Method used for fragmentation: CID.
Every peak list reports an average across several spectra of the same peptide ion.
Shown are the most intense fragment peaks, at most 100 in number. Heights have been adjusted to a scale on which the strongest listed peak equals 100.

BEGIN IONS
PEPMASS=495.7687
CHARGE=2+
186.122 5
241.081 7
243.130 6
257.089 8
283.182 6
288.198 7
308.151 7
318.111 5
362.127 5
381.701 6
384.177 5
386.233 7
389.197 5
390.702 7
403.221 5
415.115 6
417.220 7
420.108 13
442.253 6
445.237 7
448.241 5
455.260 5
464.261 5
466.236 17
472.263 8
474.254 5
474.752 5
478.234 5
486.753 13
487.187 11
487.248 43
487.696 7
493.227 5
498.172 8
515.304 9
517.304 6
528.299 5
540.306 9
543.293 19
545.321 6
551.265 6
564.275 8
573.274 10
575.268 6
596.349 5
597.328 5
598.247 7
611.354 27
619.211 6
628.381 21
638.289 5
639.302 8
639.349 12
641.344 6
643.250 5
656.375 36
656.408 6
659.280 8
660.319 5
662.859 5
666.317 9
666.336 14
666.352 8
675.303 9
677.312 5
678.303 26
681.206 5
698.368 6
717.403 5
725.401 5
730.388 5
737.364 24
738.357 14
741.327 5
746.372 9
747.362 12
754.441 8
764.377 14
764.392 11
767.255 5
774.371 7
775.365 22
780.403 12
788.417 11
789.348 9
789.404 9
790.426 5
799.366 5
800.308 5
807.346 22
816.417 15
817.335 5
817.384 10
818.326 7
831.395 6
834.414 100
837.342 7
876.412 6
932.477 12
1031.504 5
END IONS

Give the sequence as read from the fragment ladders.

Converting the precursor at m/z 495.7687 (2+) to neutral mass gives 989.523 Da.

y series, reading in from the C-terminus, initial value water plus a proton (19.018):
y? 448.241: +429.223 = an unassigned stretch
y? 666.336: +218.095 = possibly A + F
y? 737.364: +71.028 = A
y? 834.414: +97.050 = P
Last y ion to whole peptide (MH+): 156.12 = R

In the b series, reading runs from the N-terminus and begins at a proton (1.007):
b? 472.263: +471.256 = an unassigned stretch
b? 543.293: +71.030 = A
b? 656.375: +113.082 = L/I
b? 816.417: +160.042 = possibly C + G
Going from the last b ion to the whole peptide (MH+ minus water): 156.10 = R

Given the precursor mass, the b ion at 472.263 and the y ion at 666.336 break bonds that are 147.06 apart: F

The steps fix RPAFAL(160.042 Da)R, where a mass stands for residues that they leave open. Each L may be isoleucine.

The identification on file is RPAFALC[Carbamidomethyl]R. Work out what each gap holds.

160.042 Da is C[Carbamidomethyl], whose residues add up to 160.031.
Its calculated mass is 989.523 Da, and the precursor gives 989.523.

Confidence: high, 99%
What each peak is: 318.111 -> y2-NH3 | 448.241 -> y3 | 472.263 -> b4 | 486.753 -> precursor-H2O++ | 487.248 -> precursor-NH3++ | 515.304 -> a5 | 543.293 -> b5 | 628.381 -> a6 | 639.349 -> b6-NH3 | 656.375 -> b6 | 666.336 -> y5 | 737.364 -> y6 | 738.357 -> y6 isotope | 788.417 -> a7 | 799.366 -> b7-NH3 | 816.417 -> b7 | 817.384 -> y7-NH3 | 834.414 -> y7